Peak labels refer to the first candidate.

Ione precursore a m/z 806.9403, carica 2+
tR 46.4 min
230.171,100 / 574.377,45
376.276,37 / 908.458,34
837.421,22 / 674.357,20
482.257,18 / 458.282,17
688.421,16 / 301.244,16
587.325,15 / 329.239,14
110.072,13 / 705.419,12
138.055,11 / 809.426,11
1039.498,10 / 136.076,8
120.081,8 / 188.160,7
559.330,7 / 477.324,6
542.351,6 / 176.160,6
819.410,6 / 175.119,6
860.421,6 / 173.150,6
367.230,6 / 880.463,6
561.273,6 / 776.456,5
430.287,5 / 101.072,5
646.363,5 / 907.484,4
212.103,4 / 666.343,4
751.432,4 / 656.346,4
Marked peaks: 230.17 = intact tag | 574.38 = y3 | 376.28 = y1 | 908.46 = b6 | 837.42 = b5 | 674.36 = b4 | 458.28 = b2 | 301.24 = a1 | 587.33 = b3 | 329.24 = b1 | 705.42 = y4 | 809.43 = a5 | 1039.50 = b7 | 136.08 = imm. Y | 559.33 = a3 | 477.32 = y2 | 819.41 = b5-H2O | 880.46 = a6 | 776.46 = y5 | 430.29 = a2 | 646.36 = a4 | 656.35 = b4-H2O
Assignment: [+229.1629]-VEESYAMPTK[+229.1629] (firm, 99%)
Mods: a TMT 6/10/11-plex tag on the N-terminus and a TMT 6/10/11-plex tag on K10 | Intensity explained: 75% | Backbone bonds with an ion: 9 of 9 | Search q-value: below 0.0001 | Protein match: Large ribosomal subunit protein mL48 (Mrpl48, Q8JZS9) | Species: Mus musculus | Precursor neutral mass: 1611.866 Da | Order taken from the database: none

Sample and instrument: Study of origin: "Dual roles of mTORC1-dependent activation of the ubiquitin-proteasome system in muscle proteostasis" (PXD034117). Species sampled: Mus musculus. The enzyme used for digestion was trypsin. The instrument in this experiment was Q Exactive HF.